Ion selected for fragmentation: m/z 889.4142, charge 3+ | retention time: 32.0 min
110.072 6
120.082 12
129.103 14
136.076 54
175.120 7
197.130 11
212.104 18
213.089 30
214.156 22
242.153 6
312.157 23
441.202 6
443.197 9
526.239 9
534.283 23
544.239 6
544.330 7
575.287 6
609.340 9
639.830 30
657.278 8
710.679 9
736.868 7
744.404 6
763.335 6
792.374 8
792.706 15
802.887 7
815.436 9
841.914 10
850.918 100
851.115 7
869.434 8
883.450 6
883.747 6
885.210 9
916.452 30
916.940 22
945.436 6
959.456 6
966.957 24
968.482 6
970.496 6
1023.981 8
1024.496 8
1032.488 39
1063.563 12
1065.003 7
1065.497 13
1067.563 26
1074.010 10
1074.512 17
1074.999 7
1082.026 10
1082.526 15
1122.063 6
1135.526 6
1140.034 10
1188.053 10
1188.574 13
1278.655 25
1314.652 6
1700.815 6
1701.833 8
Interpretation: AGYPDVMTMPMGTGGHFTAAEAQAVR
Confidence: very likely
PTMs: none; Molecular formula: C114H176N32O36S3; Matched intensity: 46%; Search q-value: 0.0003; Neutral mass: 2665.221 Da; Residues the ladder does not order: A1-Y3, P4-D5, T8-M9, P10-M11, G12-T13, G14-H16, F17-T18, A20-E21, A22-V25
Fragment assignments: 110.072 immonium H; 120.082 immonium F; 136.076 immonium Y; 175.120 y1; 312.157 PDV internal; 443.197 PDVM internal; 544.330 y5; 736.868 y15 2+; 744.404 y7; 792.374 y23 3+; 792.706 y23 3+ isotope; 815.436 y8; 841.914 y17-H2O 2+; 850.918 y17 2+; 883.747 p-NH3 3+; 966.957 y19 2+; 1023.981 y20-NH3 2+; 1032.488 y20 2+; 1063.563 y10; 1082.026 y21 2+; 1082.526 y21 2+ isotope; 1188.053 y23 2+; 1314.652 y13; 1700.815 y17

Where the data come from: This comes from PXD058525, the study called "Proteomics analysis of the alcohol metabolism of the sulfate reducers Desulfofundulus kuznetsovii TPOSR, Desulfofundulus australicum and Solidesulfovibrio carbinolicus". Experimental condition: material: cells; genotype: wild type; treatment: electron donor: methanol; dose: 20 mM; medium: sulfate basal medium with cobalt and vitamin B12; time: mid-exponential phase. Digestion was done with trypsin. For these measurements the instrument was Orbitrap Exploris 480 and fragmentation was done by HCD.